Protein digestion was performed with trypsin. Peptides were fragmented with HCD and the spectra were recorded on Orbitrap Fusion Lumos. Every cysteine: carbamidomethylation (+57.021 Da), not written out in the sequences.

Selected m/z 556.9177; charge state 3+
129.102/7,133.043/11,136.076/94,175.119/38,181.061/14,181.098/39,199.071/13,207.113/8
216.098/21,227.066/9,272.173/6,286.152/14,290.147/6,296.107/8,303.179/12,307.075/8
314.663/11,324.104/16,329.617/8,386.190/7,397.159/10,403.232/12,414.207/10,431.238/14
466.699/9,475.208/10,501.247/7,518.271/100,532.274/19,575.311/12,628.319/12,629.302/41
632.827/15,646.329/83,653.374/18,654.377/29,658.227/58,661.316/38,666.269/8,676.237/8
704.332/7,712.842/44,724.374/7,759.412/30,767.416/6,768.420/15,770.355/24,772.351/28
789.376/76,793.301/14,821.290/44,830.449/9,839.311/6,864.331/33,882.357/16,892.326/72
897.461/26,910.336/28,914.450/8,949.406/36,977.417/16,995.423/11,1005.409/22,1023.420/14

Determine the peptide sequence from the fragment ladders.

Precursor m/z 556.9177, charge 3+, neutral mass 1667.731 Da.

The y ladder begins at 19.018 (water plus a proton) and is read from the C-terminus:
y1 175.119: +156.101 = R
y2 303.179: +128.060 = Q
y3 431.238: +128.059 = Q
y4 518.271: +87.033 = S
y5 646.329: +128.058 = Q
y6 759.412: +113.083 = L/I
y7 830.449: +71.037 = A
Step from the last y ion to MH+: 838.29 = a gap (residues unknown)

b-ion ladder, read starting at the N-terminus, from a single proton (1.007):
b 676.237: +675.230 = a gap (residues unknown)
b 839.311: +163.074 = Y
b 910.336: +71.025 = A
b 1023.420: +113.084 = L/I

Combined: [675.230]YALQSQQR. These steps give only the mass of each gap. Mass does not tell L from I, so L stands for either.

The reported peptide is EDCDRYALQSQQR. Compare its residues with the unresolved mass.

- EDC(cam)DR: calculated 675.228, observed 675.230
Peptide mass: 1667.732 Da (calculated).

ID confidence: 99%
What each peak is: {"y(1)": 175.119, "y(2)": 303.179, "y(3)": 431.238, "y(4)": 518.271, "y(5)": 646.329, "y(6)": 759.412, "y(7)": 830.449, "y(9)(2+)": 575.311, "y(10)(2+)": 632.827, "y(11)(2+)": 712.842, "y(12)(2+)": 770.355, "b(5)": 676.237, "b(6)": 839.311, "b(7)": 910.336, "b(8)": 1023.420, "y(2)-NH3": 286.152, "y(3)-NH3": 414.207, "y(4)-NH3": 501.247, "y(5)-H2O": 628.319, "y(5)-NH3": 629.302, "y(5)-H2O(2+)": 314.663, "y(11)-NH3(2+)": 704.332, "b(2)-H2O": 227.066, "b(5)-H2O": 658.227, "b(5)-H2O(2+)": 329.617, "b(6)-H2O": 821.290, "b(7)-H2O": 892.326, "b(8)-H2O": 1005.409, "a(8)": 995.423, "QS internal": 216.098, "immonium C(cam)": 133.043, "immonium Y": 136.076}
Another precursor seems to contribute: YCQEELDR/2 at m/z 556.74, with y(2) 290.147, b(2) 324.104, y(3) 403.232, y(4) 532.274, y(5) 661.316, y(6) 789.376, y(7) 949.406